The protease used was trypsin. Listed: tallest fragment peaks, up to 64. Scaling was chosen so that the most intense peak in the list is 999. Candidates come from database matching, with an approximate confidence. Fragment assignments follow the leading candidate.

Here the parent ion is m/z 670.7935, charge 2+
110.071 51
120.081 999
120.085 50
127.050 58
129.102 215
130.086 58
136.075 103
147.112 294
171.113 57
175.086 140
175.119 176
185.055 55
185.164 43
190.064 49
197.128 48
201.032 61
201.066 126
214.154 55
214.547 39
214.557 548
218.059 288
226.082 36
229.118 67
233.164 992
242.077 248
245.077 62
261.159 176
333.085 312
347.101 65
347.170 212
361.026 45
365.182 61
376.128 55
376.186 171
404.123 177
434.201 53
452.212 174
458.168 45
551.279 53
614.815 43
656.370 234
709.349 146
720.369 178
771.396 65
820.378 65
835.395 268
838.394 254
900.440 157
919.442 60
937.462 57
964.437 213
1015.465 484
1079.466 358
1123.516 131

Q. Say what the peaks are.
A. 129.102 [y1-H2O] | 130.086 [y1-NH3] | 147.112 [y1] | 190.064 [a2] | 218.059 [b2] | 333.085 [b3] | 347.101 [int C(cam)DA] | 347.170 [y2-H2O] | 365.182 [y2] | 376.128 [a4] | 404.123 [b4] | 434.201 [y3-H2O] | 452.212 [y3] | 551.279 [y4] | 709.349 [y6] | 820.378 [y7-H2O] | 838.394 [y7] | 919.442 [y8-H2O] | 937.462 [y8] | 1123.516 [y10]

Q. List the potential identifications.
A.
1) GC(cam)DAVESAVSW(diox)K, 90%